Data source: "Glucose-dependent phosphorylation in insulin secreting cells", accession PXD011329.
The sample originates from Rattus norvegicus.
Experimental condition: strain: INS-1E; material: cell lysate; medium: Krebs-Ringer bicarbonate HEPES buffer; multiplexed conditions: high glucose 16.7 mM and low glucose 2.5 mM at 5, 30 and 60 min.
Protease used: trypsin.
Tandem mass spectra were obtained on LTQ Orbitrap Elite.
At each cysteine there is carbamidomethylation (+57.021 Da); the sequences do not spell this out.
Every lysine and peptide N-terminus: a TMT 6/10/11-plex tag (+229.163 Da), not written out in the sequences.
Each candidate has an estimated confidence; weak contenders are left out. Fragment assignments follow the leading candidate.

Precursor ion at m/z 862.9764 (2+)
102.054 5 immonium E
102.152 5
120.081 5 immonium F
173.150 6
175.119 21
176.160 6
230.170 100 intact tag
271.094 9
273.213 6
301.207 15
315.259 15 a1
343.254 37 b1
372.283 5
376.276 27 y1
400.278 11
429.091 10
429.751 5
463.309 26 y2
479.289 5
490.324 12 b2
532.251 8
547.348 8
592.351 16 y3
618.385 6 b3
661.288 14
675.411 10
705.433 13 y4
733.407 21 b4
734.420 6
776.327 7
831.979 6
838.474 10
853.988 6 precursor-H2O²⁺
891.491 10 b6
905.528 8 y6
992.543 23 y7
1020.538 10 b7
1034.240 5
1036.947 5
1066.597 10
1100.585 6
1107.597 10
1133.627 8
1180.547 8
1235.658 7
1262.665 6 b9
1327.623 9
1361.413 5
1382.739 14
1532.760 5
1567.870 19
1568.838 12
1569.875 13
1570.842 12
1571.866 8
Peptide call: IFQDSAELESK
Posterior probability: 99%
Alternatives: none
Mods: only the fixed ones
Mass error: -0.9 ppm
Share of listed intensity explained: 51%
Bonds covered: 10 of 10
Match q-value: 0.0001
Precursor neutral mass: 1723.938 Da